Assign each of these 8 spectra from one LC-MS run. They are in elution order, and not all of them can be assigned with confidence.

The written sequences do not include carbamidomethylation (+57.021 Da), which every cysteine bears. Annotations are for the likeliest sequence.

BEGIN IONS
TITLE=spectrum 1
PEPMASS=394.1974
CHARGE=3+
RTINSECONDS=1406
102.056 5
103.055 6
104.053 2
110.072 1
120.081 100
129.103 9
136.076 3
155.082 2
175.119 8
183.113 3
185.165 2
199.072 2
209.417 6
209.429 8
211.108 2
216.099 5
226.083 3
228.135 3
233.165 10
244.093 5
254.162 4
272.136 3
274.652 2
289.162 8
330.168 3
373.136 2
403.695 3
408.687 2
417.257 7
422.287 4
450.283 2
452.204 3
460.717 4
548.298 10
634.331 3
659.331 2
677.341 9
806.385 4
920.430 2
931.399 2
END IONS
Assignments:
175.119  y1 +R
289.162  y2 +N
417.257  y3 +K
548.298  y4 +M
274.652  y4++
677.341  y5 +E
806.385  y6 +E
403.695  y6++
920.430  y7 +N
460.717  y7++
272.136  y2-NH3
659.331  y5-H2O
330.168  y5-H2O++
452.204  y7-NH3++
233.165  a2
216.099  internal NE-CO
226.083  internal NE-H2O
228.135  internal LN
244.093  internal NE
373.136  internal NEE
102.056  Imm-E
104.053  Imm-M
120.081  Imm-F
Best hit: FLNEEMKNR
Assignment confidence: 0.99
Modified residues: none; Precursor error: -0.2 ppm

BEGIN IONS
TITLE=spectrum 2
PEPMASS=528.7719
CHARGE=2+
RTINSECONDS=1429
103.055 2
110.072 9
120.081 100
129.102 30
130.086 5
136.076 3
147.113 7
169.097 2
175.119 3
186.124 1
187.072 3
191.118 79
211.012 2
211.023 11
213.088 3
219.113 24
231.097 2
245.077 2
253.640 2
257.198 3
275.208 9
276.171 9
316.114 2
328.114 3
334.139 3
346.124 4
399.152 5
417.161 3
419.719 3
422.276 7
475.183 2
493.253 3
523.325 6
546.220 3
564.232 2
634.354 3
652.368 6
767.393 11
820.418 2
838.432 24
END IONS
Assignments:
147.113  y1 +K
275.208  y2 +K
422.276  y3 +F
523.325  y4 +T
652.368  y5 +E
767.393  y6 +D
838.432  y7 +A
419.719  y7++
493.253  y8++ +F
219.113  b2 +AF
129.102  y1-H2O
130.086  y1-NH3
257.198  y2-H2O
634.354  y5-H2O
820.418  y7-H2O
191.118  a2
187.072  internal AD
213.088  internal ET-H2O
231.097  internal ET
245.077  internal DE
276.171  internal FK
316.114  internal ADE
328.114  internal DET-H2O
334.139  internal FAD
346.124  internal DET
417.161  internal ADET
120.081  Imm-F
Best hit: AFADETFKK
Assignment confidence: 0.99
Modified residues: none; Precursor error: +0.5 ppm

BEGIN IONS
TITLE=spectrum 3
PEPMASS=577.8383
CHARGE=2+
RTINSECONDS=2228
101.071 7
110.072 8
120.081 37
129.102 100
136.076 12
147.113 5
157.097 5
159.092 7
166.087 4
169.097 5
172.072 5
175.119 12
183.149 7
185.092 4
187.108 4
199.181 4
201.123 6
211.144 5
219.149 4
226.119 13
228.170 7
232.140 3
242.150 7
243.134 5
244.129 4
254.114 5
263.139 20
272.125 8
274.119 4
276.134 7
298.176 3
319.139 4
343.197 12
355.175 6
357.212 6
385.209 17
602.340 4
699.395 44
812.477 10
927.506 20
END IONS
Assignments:
175.119  y1 +R
232.140  y2 +G
602.340  y5 +AWL
699.395  y6 +P
812.477  y7 +L
927.506  y8 +D
228.170  b2 +VK
343.197  b3 +D
211.144  b2-NH3
355.175  internal PAW
357.212  internal KDL
159.092  Imm-W
Best hit: VKDLPAWLGR
Assignment confidence: 0.99
Modified residues: none; Precursor error: +1.1 ppm

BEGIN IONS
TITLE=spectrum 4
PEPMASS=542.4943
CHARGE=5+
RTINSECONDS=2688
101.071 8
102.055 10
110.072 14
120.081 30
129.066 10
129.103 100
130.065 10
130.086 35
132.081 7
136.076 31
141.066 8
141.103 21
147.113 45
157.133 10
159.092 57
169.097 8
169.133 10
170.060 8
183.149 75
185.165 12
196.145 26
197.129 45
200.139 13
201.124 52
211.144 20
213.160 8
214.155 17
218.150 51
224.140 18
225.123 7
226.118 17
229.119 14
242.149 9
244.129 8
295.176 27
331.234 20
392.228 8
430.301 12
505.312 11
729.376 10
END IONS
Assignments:
147.113  y1 +K
218.150  y2 +A
331.234  y3 +I
430.301  y4 +V
729.376  y18+++
242.149  b2 +QL
129.103  y1-H2O
130.086  y1-NH3
200.139  y2-H2O
201.124  y2-NH3
224.140  b2-H2O
225.123  b2-NH3
295.176  b3-H2O
392.228  b4-H2O
505.312  b5-H2O
101.071  a1
214.155  a2
141.103  internal AP-CO
169.097  internal AP
183.149  internal PI-CO
185.165  internal IV-CO
211.144  internal PI
213.160  internal IV
244.129  internal DK
102.055  Imm-E
110.072  Imm-H
136.076  Imm-Y
159.092  Imm-W
Best hit: QLAPIWDKLGEEYKNHENIVIAK
Assignment confidence: 0.90
Modified residues: none; Precursor error: +0.7 ppm

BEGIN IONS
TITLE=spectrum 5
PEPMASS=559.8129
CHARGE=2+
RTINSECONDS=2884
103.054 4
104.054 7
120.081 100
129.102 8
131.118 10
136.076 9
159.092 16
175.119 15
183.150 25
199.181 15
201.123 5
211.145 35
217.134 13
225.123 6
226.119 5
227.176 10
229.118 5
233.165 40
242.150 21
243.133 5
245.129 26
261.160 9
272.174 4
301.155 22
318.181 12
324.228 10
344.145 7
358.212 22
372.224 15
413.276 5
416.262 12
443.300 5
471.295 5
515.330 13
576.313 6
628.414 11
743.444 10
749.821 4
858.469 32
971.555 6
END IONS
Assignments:
175.119  y1 +R
416.262  y4 +AAV
515.330  y5 +V
628.414  y6 +L
743.444  y7 +D
372.224  y7++
858.469  y8 +D
971.555  y9 +L
261.160  b2 +FL
233.165  a2
201.123  internal LD-CO
229.118  internal LD
242.150  internal VAA
344.145  internal LDD
120.081  Imm-F
Best hit: FLDDLVAAVR
Assignment confidence: 0.99
Modified residues: none; Precursor error: -1.7 ppm

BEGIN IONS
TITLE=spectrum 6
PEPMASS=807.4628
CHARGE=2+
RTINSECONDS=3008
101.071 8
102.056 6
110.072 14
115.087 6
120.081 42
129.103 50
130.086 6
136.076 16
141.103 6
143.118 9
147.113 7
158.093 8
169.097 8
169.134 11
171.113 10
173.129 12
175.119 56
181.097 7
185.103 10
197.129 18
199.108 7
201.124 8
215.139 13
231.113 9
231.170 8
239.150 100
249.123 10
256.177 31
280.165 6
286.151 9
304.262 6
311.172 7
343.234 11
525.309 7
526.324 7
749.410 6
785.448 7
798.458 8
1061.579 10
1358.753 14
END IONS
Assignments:
175.119  y1 +R
1061.579  y9
1358.753  y12 +PTV
256.177  b2 +VR
158.093  y1-NH3
286.151  y2-NH3
749.410  y13-NH3++
239.150  b2-NH3
525.309  b10-H2O++
798.458  precursor-H2O++
171.113  internal PT-CO
173.129  internal TV-CO
181.097  internal PT-H2O
199.108  internal PT
201.124  internal TV
101.071  Imm-Q
Best hit: VRPTVQSVLSMLQR
Assignment confidence: 0.60

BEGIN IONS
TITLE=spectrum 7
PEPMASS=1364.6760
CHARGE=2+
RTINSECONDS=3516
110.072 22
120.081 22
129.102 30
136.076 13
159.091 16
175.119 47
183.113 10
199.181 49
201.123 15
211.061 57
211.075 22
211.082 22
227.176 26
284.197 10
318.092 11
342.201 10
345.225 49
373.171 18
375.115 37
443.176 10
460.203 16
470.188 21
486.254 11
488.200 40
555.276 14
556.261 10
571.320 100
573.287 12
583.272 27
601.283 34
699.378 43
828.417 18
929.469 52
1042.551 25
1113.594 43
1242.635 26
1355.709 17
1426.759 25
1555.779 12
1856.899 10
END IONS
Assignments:
175.119  y1 +R
345.225  y3 +GL
571.320  y5 +PE
699.378  y6 +Q
828.417  y7 +E
929.469  y8 +T
1042.551  y9 +L
1113.594  y10 +A
1242.635  y11 +E
1355.709  y12 +L
1426.759  y13 +A
1555.779  y14 +E
227.176  b2 +LI
284.197  b3 +G
486.254  b5 +SD
601.283  b6 +D
583.272  b6-H2O
199.181  a2
573.287  a6
183.113  internal IS-H2O
201.123  internal IS
318.092  internal SDD
373.171  internal IGSD
375.115  internal GSDD
Best hit: LIGSDDISASDVEALEALTEQPEGLR
Assignment confidence: 0.99
Modified residues: none; Precursor error: -2.8 ppm; From protein: VWFD domain-containing protein (BOX15_Mlig008746g4, A0A267DGG5)

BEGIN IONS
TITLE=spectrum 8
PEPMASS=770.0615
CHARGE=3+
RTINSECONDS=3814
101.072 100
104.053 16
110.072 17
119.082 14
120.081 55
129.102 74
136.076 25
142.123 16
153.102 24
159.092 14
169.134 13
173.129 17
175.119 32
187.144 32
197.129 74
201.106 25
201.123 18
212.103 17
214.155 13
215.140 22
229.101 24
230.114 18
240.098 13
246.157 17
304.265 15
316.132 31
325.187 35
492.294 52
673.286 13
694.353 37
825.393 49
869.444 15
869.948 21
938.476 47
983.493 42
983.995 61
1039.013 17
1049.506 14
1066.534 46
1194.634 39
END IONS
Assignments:
175.119  y1 +R
246.157  y2 +A
492.294  y4 +FV
694.353  y6 +SD
825.393  y7 +M
938.476  y8 +L
1066.534  y9 +Q
1194.634  y10 +K
869.444  y15++
983.493  y17++ +PM
215.140  b2 +LT
1049.506  y9-NH3
1039.013  y18-NH3++
197.129  b2-H2O
325.187  b3-H2O
187.144  a2
173.129  internal SL-CO
201.106  internal PM-CO
201.123  internal SL
212.103  internal TQ-H2O
229.101  internal PM
230.114  internal TQ
316.132  internal PMS
673.286  internal PMSLDE
101.072  Imm-Q
104.053  Imm-M
120.081  Imm-F
869.948  y15++ isotope
983.995  y17++ isotope
Best hit: LTQPMSLDEVKQLMSDFVAR
Assignment confidence: 0.99
Modified residues: none; Precursor error: +1.0 ppm

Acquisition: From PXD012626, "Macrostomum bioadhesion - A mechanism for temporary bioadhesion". The biological material was derived from Macrostomum lignano. Recorded for this sample: strain: DV1. The digestion used trypsin. Spectra from Q Exactive, fragmentation method HCD.